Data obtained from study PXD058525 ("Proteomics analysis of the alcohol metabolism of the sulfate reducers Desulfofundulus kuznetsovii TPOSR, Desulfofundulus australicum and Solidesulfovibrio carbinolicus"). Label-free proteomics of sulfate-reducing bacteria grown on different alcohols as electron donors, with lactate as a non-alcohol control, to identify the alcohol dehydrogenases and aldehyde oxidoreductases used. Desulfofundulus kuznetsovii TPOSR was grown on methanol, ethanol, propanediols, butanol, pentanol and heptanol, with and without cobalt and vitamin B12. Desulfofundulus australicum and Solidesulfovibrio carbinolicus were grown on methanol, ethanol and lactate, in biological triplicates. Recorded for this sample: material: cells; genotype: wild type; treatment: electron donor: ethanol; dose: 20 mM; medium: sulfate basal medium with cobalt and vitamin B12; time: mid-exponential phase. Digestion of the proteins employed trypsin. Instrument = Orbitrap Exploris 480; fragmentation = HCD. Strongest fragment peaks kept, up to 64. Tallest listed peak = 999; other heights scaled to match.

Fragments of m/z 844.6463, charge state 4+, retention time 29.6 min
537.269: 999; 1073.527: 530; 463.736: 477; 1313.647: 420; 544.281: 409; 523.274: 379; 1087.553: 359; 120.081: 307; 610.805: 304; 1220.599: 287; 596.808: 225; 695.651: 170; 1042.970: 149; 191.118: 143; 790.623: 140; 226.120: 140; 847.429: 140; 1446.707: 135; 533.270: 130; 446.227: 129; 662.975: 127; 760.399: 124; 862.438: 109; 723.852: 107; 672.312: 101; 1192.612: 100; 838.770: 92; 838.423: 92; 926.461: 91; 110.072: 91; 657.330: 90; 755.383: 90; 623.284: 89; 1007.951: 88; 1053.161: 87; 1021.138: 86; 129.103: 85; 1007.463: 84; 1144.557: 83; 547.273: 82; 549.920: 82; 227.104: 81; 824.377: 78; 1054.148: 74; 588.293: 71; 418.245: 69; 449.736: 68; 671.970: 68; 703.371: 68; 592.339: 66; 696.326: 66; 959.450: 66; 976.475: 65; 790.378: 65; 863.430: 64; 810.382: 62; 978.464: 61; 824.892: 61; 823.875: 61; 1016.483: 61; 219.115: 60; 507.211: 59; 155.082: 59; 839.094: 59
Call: FAPGAWGYDEHINTPAHYGFAPESGGIDATAR
Estimated probability: 0.90
Elemental formula: C153H211N41O47; Theoretical neutral mass: 3374.5381 Da; Precursor error: +5.3 ppm; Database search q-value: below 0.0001; From protein: Selenocysteine lyase (C3Y92_06890, A0A4P6HK48); Location: 329-360
Assigned peaks:
537.269: 999 (y11 2+); 1073.527: 530 (y11); 463.736: 477 (?); 1313.647: 420 (?); 544.281: 409 (?); 523.274: 379 (?); 1087.553: 359 (?); 120.081: 307 (immonium F); 610.805: 304 (?); 1220.599: 287 (?); 596.808: 225 (?); 695.651: 170 (b19 3+); 1042.970: 149 (b19 2+); 191.118: 143 (a2); 790.623: 140 (?); 226.120: 140 (int(APG)); 847.429: 140 (y9); 1446.707: 135 (?); 533.270: 130 (y5); 446.227: 129 (?); 662.975: 127 (?); 760.399: 124 (y8); 862.438: 109 (?); 723.852: 107 (?); 672.312: 101 (?); 1192.612: 100 (?); 838.770: 92 (?); 838.423: 92 (?); 926.461: 91 (?); 110.072: 91 (immonium H); 657.330: 90 (?); 755.383: 90 (?); 623.284: 89 (?); 1007.951: 88 (?); 1053.161: 87 (y30 3+); 1021.138: 86 (?); 129.103: 85 (?); 1007.463: 84 (?); 1144.557: 83 (y12); 547.273: 82 (?); 549.920: 82 (?); 227.104: 81 (?); 824.377: 78 (?); 1054.148: 74 (?); 588.293: 71 (?); 418.245: 69 (y4); 449.736: 68 (?); 671.970: 68 (?); 703.371: 68 (y7); 592.339: 66 (?); 696.326: 66 (?); 959.450: 66 (y19 2+); 976.475: 65 (y10); 790.378: 65 (?); 863.430: 64 (?); 810.382: 62 (?); 978.464: 61 (?); 824.892: 61 (y16 2+); 823.875: 61 (?); 1016.483: 61 (y20 2+); 219.115: 60 (b2); 507.211: 59 (?); 155.082: 59 (?); 839.094: 59 (?)
Probable second peptide in the scan: RANHLYGNFFPEPQAMLTPDSK/3 at m/z 845.09, with y4 446.227, y5 547.273, y8 862.438, b8 926.461, y10 1087.553, b10 1220.599, y12 1313.647, b12 1446.707